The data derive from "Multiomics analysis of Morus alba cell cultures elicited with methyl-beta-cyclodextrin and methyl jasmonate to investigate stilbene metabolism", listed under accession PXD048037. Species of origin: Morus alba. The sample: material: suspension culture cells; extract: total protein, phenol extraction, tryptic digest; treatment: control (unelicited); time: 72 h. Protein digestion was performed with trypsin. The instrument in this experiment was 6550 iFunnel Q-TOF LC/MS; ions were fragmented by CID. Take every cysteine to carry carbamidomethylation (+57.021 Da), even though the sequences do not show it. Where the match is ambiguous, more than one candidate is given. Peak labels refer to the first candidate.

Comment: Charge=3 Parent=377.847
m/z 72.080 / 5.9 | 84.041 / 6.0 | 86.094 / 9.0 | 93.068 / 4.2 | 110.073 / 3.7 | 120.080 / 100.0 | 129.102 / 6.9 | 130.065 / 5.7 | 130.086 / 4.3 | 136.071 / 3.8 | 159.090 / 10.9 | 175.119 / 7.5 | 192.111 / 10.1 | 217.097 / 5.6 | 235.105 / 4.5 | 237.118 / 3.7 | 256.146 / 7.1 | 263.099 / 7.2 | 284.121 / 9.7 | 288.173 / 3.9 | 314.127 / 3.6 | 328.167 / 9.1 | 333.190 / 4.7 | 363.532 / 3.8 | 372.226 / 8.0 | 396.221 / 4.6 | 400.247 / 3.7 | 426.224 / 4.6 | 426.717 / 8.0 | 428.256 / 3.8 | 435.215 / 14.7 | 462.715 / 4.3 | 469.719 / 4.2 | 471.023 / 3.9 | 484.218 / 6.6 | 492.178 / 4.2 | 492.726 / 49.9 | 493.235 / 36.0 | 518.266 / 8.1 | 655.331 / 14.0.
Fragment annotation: y2 333.190, y4 518.266, y5 655.331, y5 2+ 328.167, y7 2+ 435.215, y8 2+ 492.726, b2 263.099, y1-H2O 129.102, y1-NH3 130.086, y8-NH3 2+ 484.218, a2 235.105, imm V 72.080, imm H 110.073, imm F 120.080, imm W 159.090
Candidate: FDS[Formyl]VHGQWK
Probability correct: 90%
Mods: formylation on S3; Molecular formula: C52H70N14O15; Theoretical neutral mass: 1130.5145 Da; Order not shown by the fragments: S3-V4, G6-Q7, W8-K9